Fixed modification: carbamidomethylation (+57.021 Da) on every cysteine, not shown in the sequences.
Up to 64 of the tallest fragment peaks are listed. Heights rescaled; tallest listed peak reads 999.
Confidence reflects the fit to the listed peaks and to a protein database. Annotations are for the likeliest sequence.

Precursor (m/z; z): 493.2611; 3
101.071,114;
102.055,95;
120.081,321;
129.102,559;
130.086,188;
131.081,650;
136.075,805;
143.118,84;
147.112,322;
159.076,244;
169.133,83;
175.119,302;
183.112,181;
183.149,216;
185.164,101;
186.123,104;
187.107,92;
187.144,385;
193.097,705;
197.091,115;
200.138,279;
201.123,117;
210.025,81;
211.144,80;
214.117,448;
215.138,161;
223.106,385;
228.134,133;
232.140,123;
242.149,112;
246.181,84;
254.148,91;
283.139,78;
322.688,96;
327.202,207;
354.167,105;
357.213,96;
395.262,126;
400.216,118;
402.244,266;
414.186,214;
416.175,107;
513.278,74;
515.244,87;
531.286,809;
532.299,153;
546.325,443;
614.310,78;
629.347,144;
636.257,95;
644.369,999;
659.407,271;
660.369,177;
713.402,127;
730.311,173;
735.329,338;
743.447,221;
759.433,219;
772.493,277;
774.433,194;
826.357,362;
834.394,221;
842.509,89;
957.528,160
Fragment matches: 175.119 -> y1+; 402.244 -> y3+; 531.286 -> y4+; 644.369 -> y5+; 322.688 -> y5++; 743.447 -> y6+; 842.509 -> y7+; 957.528 -> y8+; 629.347 -> y11++; 636.257 -> b6+; 735.329 -> b7+; 834.394 -> b8+; 513.278 -> y4-H2O+; 193.097 -> a2+; 400.216 -> internal GKDV; 416.175 -> internal DGKD; 102.055 -> imm(E); 136.075 -> imm(Y)
Possible sequences: {"GYDGKDVVIENLR": "99%"}
PTMs: none | Elemental formula: C64H104N18O22 | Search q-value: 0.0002 | Observed mass: 1476.761 Da
Probably co-isolated: VNLIGASAIK [z=2] - 147.112 -> y1+; 214.117 -> b2+; 327.202 -> b3+; 546.325 -> y6+; 659.407 -> y7+; 772.493 -> y8+

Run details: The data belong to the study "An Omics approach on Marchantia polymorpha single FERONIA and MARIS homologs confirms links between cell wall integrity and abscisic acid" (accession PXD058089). Organism(s): Marchantia polymorpha. The sample: run type: fraction series; material: thallus with rhizoids; pooled conditions: Tak-1, Tak-2, Mpfer-1, Mpmri-1; extract: strong cation exchange fractionation; fraction: SCX fraction 6. Cleavage enzyme: trypsin. How were the spectra acquired? On Q Exactive Plus, using HCD.